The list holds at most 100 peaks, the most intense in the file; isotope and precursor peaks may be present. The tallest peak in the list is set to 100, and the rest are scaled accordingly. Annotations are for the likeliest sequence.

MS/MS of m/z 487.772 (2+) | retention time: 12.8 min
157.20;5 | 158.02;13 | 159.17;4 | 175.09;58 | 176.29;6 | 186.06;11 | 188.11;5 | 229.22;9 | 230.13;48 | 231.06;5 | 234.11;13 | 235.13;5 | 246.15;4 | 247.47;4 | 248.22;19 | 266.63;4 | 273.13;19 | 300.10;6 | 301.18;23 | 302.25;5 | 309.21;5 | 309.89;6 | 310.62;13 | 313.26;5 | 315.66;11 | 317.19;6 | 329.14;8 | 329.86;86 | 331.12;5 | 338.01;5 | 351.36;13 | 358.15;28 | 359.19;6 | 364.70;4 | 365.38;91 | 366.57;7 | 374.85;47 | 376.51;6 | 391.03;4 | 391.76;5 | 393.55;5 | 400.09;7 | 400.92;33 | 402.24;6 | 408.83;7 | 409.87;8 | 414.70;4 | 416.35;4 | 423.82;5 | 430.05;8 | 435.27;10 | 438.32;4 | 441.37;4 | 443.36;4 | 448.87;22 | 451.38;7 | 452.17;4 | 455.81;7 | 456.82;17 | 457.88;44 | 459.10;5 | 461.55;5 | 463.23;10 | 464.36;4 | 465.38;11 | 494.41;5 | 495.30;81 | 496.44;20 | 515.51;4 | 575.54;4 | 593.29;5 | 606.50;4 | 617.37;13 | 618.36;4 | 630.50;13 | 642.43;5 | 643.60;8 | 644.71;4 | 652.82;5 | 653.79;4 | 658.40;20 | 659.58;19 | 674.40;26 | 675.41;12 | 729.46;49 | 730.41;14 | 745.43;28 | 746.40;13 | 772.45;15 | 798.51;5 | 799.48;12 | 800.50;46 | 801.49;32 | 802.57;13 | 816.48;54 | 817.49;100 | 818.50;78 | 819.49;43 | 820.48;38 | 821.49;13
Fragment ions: 175.09 [y1], 246.15 [y2], 301.18 [b1], 317.19 [y3], 329.86 [b4^2+], 358.15 [b2], 359.19 [b2 isotope], 365.38 [b5^2+], 400.92 [b6^2+], 463.23 [y4-NH3], 464.36 [y4-NH3 isotope], 495.30 [b3], 496.44 [b3 isotope], 617.37 [y5], 618.36 [y5 isotope], 658.40 [b4], 674.40 [y6], 675.41 [y6 isotope], 729.46 [b5], 730.41 [b5 isotope], 772.45 [a6], 800.50 [b6]
Proposed peptides:
1. (tmt)-AGHYAAR - probable, 95%
Formula: C40[13C]4H68N13[15N]O11
Share of listed intensity explained: 39%
Bonds covered: 6 of 6
Precursor neutral mass: 973.529 Da
Order not fixed by the main ion series: none

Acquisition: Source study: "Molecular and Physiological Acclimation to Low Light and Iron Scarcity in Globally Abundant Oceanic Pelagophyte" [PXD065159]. Sample species: Pelagomonas calceolata. The study examines how the marine pelagophyte Pelagomonas calceolata acclimates to combined iron and light limitation. Cultures grown at high or low light and iron replete, deplete, or iron-resupplied were sampled at day and night for TMT-labelled proteomics, pooled into five TMT 10-plex sets with internal reference channels and fractionated by high-pH chromatography. Sample details: strain: CCMP1756; material: cells; medium: Aquil synthetic seawater; mixed conditions: iron replete, deplete and resupply at high and low light, day and night, plus pooled reference; fraction: 9. Digestion of the proteins employed trypsin. Measured on LTQ Orbitrap Velos (CID). The fragment scans are low resolution (about ±0.5 m/z).